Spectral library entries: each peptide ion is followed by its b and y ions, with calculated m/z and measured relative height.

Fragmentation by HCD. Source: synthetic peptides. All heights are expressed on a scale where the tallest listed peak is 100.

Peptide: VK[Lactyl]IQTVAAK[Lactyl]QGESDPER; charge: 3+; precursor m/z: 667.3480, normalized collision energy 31
175.119	27	y1
258.624	1	y4^2+
271.171	1	b4^2+
300.192	29	b2
304.162	2	y2
321.695	1	b5^2+
371.229	7	b6^2+
395.172	1	y7^2+
401.214	100	y3
406.747	3	b7^2+
413.276	13	b3
442.266	10	b8^2+
459.202	1	y8^2+
516.241	8	y4
541.334	9	b4
559.260	5	y9^2+
594.778	1	y10^2+
603.273	20	y5
606.353	1	b10^2+
642.382	13	b5
730.355	10	y13^2+
732.316	18	y6
741.451	10	b6
789.337	83	y7
794.384	1	y14^2+
812.488	12	b7
883.525	9	b8
917.396	42	y8
950.984	1	y16^2+
1083.641	1	b9
1117.512	4	y9
1188.549	5	y10
1259.586	6	y11
1459.702	1	y13

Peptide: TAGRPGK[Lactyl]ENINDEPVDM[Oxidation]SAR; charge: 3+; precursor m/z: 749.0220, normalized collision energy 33
173.092	11	b2
175.119	49	y1
333.188	10	y3
386.215	36	b4
396.189	46	y7^2+
435.227	8	b8^2+
480.223	16	y4
492.249	31	b9^2+
548.791	10	b10^2+
595.250	26	y5
694.319	19	y6
727.847	8	b13^2+
740.405	23	b7
791.372	100	y7
869.448	17	b8
920.414	21	y8
983.490	58	b9
1035.441	22	y9
1096.575	16	b10
1149.484	20	y10
1325.644	9	b12
1454.687	14	b13

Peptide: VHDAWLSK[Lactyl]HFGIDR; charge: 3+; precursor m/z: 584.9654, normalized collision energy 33
175.119	100	y1
237.135	53	b2
290.146	9	y2
352.162	12	b3
372.693	17	y6^2+
423.199	12	b4
460.251	36	y4
572.809	9	y9^2+
607.320	52	y5
722.362	10	b6
744.379	40	y6
944.495	15	y7
1031.527	23	y8
1144.611	12	y9

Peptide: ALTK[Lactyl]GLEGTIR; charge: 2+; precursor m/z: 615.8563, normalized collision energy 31
175.119	11	y1
185.128	35	b2
286.176	6	b3
288.203	4	y2
373.214	1	y7^2+
389.251	3	y3
446.272	22	y4
473.272	12	y8^2+
486.292	2	b4
523.796	20	y9^2+
528.800	1	b10^2+
543.314	2	b5
575.315	22	y5
580.338	1	y10^2+
656.398	1	b6
688.399	13	y6
745.420	100	y7
785.440	1	b7
842.462	1	b8
945.536	26	y8
1046.584	31	y9
1159.668	1	y10

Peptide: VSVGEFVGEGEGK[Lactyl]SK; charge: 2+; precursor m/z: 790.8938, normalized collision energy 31
147.113	22	y1
187.108	29	b2
234.145	16	y2
286.176	3	b3
343.198	7	b4
434.261	9	y3
481.743	8	y9^2+
491.282	19	y4
555.277	2	y10^2+
619.309	11	b6
620.325	9	y5
648.309	3	y12^2+
677.346	27	y6
741.360	1	y14^2+
806.389	16	y7
863.411	100	y8
962.479	47	y9
1109.547	30	y10
1238.590	18	y11
1295.611	25	y12
1394.680	10	y13

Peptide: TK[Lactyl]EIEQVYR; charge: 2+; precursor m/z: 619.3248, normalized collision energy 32
175.119	27	y1
302.171	52	b2
338.182	15	y2
431.214	31	b3
437.251	10	y3
450.737	1	b7^2+
532.269	1	b8^2+
544.298	1	b4
565.309	8	y4
568.801	2	y8^2+
673.340	1	b5
694.352	31	y5
807.436	43	y6
936.479	100	y7
1136.595	9	y8

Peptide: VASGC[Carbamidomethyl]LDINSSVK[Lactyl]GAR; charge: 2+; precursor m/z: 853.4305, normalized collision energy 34
171.113	33	b2
175.119	100	y1
258.145	13	b3
303.178	12	y3
315.166	42	b4
689.394	9	y6
776.426	18	y7
890.469	38	y8
1003.553	27	y9
1118.580	34	y10
1231.664	13	y11

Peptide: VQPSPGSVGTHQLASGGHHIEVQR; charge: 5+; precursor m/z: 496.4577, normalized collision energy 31
228.134	100	b2
322.690	7	y5^2+
373.860	7	y10^3+
391.219	20	y6^2+
402.246	21	y3
412.219	33	b4
477.920	1	y13^3+
516.770	14	y9^2+
523.606	41	y14^3+
524.265	11	b11^2+
531.289	21	y4
560.286	59	y10^2+
566.293	8	b6
576.296	96	y16^3+
595.805	41	y11^2+
609.319	48	y17^3+
644.373	18	y5
652.347	58	y12^2+
657.337	38	y19^3+
689.688	40	y20^3+
716.376	23	y13^2+
718.698	11	y21^3+
752.394	3	b8
781.432	18	y6
809.415	2	b9
835.430	5	y15^2+
913.474	18	y17^2+
985.501	11	y19^2+
1190.603	3	y11

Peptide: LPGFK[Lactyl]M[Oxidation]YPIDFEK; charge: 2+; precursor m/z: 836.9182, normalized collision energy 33
147.113	36	y1
211.144	14	b2
268.166	11	b3
276.155	19	y2
381.696	2	b6^2+
415.234	5	b4
423.224	36	y3
463.228	3	b7^2+
511.754	2	b8^2+
538.251	31	y4
615.350	9	b5
629.805	3	y9^2+
651.335	4	y5
703.339	2	y10^2+
731.850	1	y11^2+
748.388	100	y6
762.385	10	b6
780.376	45	y12^2+
911.451	32	y7
925.449	18	b7
1022.502	7	b8
1058.486	16	y8
1135.586	3	b9
1250.613	8	b10
1258.602	17	y9
1405.671	4	y10
1462.692	13	y11
1526.724	1	b12
1559.745	2	y12